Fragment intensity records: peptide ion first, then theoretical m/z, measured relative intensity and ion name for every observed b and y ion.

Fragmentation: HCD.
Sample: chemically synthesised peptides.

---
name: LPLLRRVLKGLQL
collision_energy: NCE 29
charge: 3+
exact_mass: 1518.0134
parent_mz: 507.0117
peakList:
  132.102: 35  # y1
  211.144: 3  # b2
  260.160: 8  # y2
  375.261: 3  # b6^2+
  481.337: 4  # b8^2+
  545.385: 8  # b9^2+
  573.895: 21  # b10^2+
  630.437: 72  # b11^2+
  654.946: 4  # y11^2+
  694.467: 100  # b12^2+
  703.472: 59  # y12^2+

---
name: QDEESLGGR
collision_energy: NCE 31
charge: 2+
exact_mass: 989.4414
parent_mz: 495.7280
peakList:
  175.119: 9  # y1
  201.627: 1  # y4^2+
  232.140: 11  # y2
  244.093: 12  # b2
  289.162: 91  # y3
  373.135: 4  # b3
  402.246: 46  # y4
  489.278: 100  # y5
  618.321: 48  # y6
  747.363: 49  # y7
  816.337: 1  # b8
  862.390: 26  # y8

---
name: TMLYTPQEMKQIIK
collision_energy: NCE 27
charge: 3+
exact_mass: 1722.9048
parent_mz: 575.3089
peakList:
  147.113: 6  # y1
  233.095: 38  # b2
  260.197: 3  # y2
  346.180: 8  # b3
  557.818: 58  # y9^2+
  608.342: 36  # y10^2+
  689.874: 52  # y11^2+
  746.416: 100  # y12^2+
  811.936: 5  # y13^2+
  1114.629: 15  # y9

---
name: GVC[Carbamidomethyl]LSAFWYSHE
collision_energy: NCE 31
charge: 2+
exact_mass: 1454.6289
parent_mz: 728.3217
peakList:
  148.060: 1  # y1
  157.097: 20  # b2
  285.119: 76  # y2
  317.128: 100  # b3
  372.151: 74  # y3
  430.212: 5  # b4
  535.215: 58  # y4
  570.261: 3  # y9^2+
  588.281: 2  # b6
  650.277: 2  # y10^2+
  721.294: 50  # y5
  735.349: 2  # b7
  868.362: 43  # y6
  939.400: 34  # y7
  1026.432: 93  # y8
  1084.492: 1  # b9
  1139.516: 30  # y9
  1299.546: 12  # y10

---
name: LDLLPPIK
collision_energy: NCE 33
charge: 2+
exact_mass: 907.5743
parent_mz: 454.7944
peakList:
  147.113: 5  # y1
  229.118: 3  # b2
  260.197: 3  # y2
  342.202: 3  # b3
  357.250: 22  # y3
  454.302: 100  # y4
  567.386: 1  # y5
  680.471: 2  # y6
  795.497: 3  # y7

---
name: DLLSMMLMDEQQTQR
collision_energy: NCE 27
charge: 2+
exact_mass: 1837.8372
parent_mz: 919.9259
peakList:
  175.119: 26  # y1
  229.118: 36  # b2
  303.178: 12  # y2
  342.202: 25  # b3
  404.225: 23  # y3
  429.234: 23  # b4
  532.284: 18  # y4
  660.342: 15  # y5
  691.315: 30  # b6
  789.385: 33  # y6
  804.399: 19  # b7
  904.412: 67  # y7
  1035.452: 100  # y8
  1148.536: 65  # y9
  1279.577: 65  # y10
  1410.617: 20  # y11
  1497.649: 26  # y12

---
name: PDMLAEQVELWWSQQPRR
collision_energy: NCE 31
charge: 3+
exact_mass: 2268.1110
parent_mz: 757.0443
peakList:
  175.119: 9  # y1
  213.087: 63  # b2
  344.127: 50  # b3
  386.215: 2  # y6^2+
  428.273: 1  # y3
  457.212: 11  # b4
  479.254: 2  # y7^2+
  528.249: 5  # b5
  572.294: 3  # y8^2+
  628.836: 7  # y9^2+
  657.291: 2  # b6
  693.357: 9  # y10^2+
  742.891: 12  # y11^2+
  771.422: 2  # y6
  806.921: 16  # y12^2+
  871.442: 41  # y13^2+
  884.418: 2  # b8
  906.961: 100  # y14^2+
  957.501: 2  # y7
  963.503: 37  # y15^2+
  1029.023: 35  # y16^2+
  1086.536: 33  # y17^2+
  1126.545: 3  # b10

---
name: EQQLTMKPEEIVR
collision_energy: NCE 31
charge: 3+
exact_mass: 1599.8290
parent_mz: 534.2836
peakList:
  175.119: 8  # y1
  258.108: 8  # b2
  274.187: 3  # y2
  371.708: 20  # y6^2+
  386.167: 3  # b3
  387.271: 5  # y3
  435.756: 36  # y7^2+
  499.251: 1  # b4
  501.276: 12  # y8^2+
  516.314: 9  # y4
  551.800: 61  # y9^2+
  608.342: 41  # y10^2+
  645.357: 6  # y5
  672.371: 26  # y11^2+
  736.401: 2  # y12^2+
  742.409: 100  # y6
  870.504: 11  # y7
  1001.545: 4  # y8
  1102.593: 4  # y9

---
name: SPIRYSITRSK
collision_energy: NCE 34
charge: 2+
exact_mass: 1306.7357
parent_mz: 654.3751
peakList:
  147.113: 51  # y1
  185.092: 61  # b2
  234.145: 15  # y2
  454.277: 45  # b4
  505.791: 14  # y8^2+
  537.806: 100  # b9^2+
  581.322: 63  # b10^2+
  691.410: 25  # y6
  817.457: 19  # b7
  854.473: 83  # y7
  918.504: 14  # b8

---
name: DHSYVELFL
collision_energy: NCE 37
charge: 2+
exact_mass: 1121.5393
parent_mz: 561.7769
peakList:
  132.102: 32  # y1
  253.093: 68  # b2
  279.170: 39  # y2
  340.125: 50  # b3
  503.188: 42  # b4
  602.257: 53  # b5
  731.299: 100  # b6
  844.384: 20  # b7

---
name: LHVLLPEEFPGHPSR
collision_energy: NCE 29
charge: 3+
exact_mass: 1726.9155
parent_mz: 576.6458
peakList:
  175.119: 4  # y1
  248.635: 10  # y4^2+
  251.150: 56  # b2
  262.151: 1  # y2
  277.146: 1  # y5^2+
  325.672: 41  # y6^2+
  337.223: 3  # b6^2+
  350.219: 34  # b3
  359.204: 26  # y3
  399.206: 12  # y7^2+
  401.745: 1  # b7^2+
  463.303: 24  # b4
  463.728: 3  # y8^2+
  466.266: 3  # b8^2+
  496.263: 5  # y4
  553.284: 12  # y5
  576.387: 45  # b5
  576.775: 100  # y10^2+
  633.317: 19  # y11^2+
  650.337: 89  # y6
  685.367: 1  # b12^2+
  689.859: 6  # y12^2+
  733.893: 10  # b13^2+
  739.394: 7  # y13^2+
  777.409: 4  # b14^2+
  797.405: 16  # y7
  802.482: 5  # b7
  926.448: 12  # y8
  931.525: 16  # b8
  1055.490: 7  # y9
  1078.593: 4  # b9
  1152.543: 19  # y10